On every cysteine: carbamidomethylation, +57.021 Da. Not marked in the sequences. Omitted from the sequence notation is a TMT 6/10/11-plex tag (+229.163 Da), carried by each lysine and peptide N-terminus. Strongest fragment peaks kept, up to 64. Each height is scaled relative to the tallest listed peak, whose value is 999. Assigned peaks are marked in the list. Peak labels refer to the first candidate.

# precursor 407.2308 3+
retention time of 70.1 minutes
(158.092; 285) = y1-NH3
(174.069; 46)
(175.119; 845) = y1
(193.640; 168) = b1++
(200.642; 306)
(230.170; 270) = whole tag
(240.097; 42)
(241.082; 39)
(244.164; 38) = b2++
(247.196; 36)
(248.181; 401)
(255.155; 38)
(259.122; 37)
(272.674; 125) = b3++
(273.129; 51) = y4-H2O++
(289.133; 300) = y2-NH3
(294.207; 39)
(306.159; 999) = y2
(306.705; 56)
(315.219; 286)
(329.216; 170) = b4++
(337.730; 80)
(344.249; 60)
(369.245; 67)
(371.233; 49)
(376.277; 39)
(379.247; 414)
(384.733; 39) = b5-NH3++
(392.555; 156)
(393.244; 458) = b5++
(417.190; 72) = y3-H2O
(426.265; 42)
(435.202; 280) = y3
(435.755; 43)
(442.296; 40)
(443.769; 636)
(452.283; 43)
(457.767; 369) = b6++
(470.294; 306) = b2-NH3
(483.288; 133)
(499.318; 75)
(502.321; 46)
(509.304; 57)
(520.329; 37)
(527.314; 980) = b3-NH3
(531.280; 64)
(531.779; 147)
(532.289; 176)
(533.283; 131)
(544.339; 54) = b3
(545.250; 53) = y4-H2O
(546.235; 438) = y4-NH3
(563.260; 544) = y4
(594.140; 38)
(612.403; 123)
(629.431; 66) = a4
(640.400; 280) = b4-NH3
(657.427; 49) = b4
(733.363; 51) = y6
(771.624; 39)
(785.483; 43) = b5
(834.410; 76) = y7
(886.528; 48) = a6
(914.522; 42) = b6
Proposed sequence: RTGIQEMR 0.99
Formula: C47[13C]4H91N16[15N]O15S
Calculated mass: 1218.6706 Da
Backbone bonds with an ion: 7 of 7
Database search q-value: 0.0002
Species: Homo sapiens
Measured neutral mass: 1218.671 Da
Stretches of unproven order: none

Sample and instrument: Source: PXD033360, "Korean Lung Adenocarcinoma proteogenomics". Source organism: Homo sapiens. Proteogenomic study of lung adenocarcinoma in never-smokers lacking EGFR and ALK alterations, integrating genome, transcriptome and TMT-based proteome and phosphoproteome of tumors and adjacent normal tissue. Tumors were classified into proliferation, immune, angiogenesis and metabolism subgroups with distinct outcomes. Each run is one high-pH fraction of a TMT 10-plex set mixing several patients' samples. Conditions of this sample: material: lung tissue; clinical group: never-smoker lung adenocarcinoma without EGFR or ALK alteration; extract: tryptic peptides, high-pH reversed-phase fraction, global proteome; fraction: 4. Proteolysis: trypsin. MS2 spectra: HCD, acquired on Q Exactive.